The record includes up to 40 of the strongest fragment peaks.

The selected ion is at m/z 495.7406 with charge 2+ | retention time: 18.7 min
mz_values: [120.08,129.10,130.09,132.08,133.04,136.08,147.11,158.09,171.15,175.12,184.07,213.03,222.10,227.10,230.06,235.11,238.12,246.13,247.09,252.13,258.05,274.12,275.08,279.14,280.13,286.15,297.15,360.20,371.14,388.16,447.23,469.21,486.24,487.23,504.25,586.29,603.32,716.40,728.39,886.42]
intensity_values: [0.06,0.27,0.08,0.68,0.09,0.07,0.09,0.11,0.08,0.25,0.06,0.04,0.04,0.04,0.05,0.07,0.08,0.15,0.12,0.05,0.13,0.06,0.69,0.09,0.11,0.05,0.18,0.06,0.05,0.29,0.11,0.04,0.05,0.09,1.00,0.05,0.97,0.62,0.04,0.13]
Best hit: NC(cam)LVGSGQR, 99%
Monoisotopic mass: 989.4713 Da
Bond coverage: 6 of 8
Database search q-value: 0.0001
From protein: Translation initiation factor eIF2B subunit gamma (Eif2b3, B1AUN2)
Neutral mass: 989.467 Da
Order taken from the database: N1-C2, G7-Q8
Labelled peaks:
- 133.04: C(cam) immonium
- 158.09: y1-NH3
- 175.12: y1
- 246.13: internal-C(cam)L-CO
- 247.09: a2
- 258.05: b2-NH3
- 274.12: internal-C(cam)L
- 275.08: b2
- 286.15: y2-NH3
- 360.20: y3
- 371.14: b3-NH3
- 388.16: b3
- 447.23: y4
- 486.24: y5-H2O
- 504.25: y5
- 586.29: y6-NH3
- 603.32: y6
- 716.40: y7

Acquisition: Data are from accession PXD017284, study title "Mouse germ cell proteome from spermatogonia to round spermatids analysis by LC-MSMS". organism=Mus musculus. Conditions of this sample: material: male germ cells; fraction: fraction 2. The peptides result from digestion with trypsin. These are HCD spectra acquired on Q Exactive HF.